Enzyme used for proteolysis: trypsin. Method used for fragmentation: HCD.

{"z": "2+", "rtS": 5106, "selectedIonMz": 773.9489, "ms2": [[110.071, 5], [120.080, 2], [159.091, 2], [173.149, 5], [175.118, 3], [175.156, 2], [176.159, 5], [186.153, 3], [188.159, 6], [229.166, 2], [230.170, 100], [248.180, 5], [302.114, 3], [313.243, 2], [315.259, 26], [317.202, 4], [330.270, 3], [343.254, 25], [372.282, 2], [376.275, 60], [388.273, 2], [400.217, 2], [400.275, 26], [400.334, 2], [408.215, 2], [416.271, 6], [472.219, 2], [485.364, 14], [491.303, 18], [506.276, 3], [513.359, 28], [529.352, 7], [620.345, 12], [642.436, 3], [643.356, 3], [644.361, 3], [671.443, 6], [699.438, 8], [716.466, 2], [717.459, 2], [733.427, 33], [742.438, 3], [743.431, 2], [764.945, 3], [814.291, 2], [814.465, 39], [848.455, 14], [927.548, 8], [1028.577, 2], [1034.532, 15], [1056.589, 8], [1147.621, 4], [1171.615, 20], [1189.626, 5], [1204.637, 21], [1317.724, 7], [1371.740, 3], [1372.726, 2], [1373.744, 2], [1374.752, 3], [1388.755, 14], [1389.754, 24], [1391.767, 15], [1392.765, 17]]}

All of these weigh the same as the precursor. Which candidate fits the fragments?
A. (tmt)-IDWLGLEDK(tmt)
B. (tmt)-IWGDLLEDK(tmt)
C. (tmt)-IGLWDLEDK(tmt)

(tmt)-IGLWDLEDK(tmt), option C. Matched b and y ions by option: 11 for A, 10 for B and 16 for C.

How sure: almost certain
Fragment annotation: {"159.091": "immonium W", "230.170": "intact tag", "302.114": "int WD", "315.259": "a1", "343.254": "b1", "372.282": "a2", "376.275": "y1", "400.275": "b2", "472.219": "int GLWD", "485.364": "a3", "491.303": "y2", "513.359": "b3", "620.345": "y3", "671.443": "a4", "699.438": "b4", "733.427": "y4", "764.945": "prec-H2O(2+)", "814.465": "b5", "848.455": "y5", "927.548": "b6", "1034.532": "y6", "1056.589": "b7", "1147.621": "y7", "1171.615": "b8", "1204.637": "y8"}